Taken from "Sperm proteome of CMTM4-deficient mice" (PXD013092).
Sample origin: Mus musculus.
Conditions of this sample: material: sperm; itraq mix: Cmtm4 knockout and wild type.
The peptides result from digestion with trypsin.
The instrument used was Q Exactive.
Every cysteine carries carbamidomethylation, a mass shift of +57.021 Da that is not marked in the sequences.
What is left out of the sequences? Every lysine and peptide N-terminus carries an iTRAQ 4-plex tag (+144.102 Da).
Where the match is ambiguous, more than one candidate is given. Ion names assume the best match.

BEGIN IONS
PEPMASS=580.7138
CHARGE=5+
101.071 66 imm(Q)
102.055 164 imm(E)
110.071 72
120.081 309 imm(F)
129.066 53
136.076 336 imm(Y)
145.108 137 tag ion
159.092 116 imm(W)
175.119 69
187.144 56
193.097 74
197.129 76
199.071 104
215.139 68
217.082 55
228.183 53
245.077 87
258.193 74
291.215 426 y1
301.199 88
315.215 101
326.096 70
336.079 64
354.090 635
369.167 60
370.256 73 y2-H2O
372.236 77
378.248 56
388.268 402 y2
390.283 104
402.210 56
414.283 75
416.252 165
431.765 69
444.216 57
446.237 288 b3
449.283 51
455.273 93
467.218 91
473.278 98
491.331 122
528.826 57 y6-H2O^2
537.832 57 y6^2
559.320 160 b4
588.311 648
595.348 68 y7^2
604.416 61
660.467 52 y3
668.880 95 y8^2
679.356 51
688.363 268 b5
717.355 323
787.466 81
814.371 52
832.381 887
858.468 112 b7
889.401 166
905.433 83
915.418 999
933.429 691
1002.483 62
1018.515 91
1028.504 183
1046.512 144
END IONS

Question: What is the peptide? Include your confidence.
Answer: ETAIELGYLTAEQFDEWVKPK, probability 0.99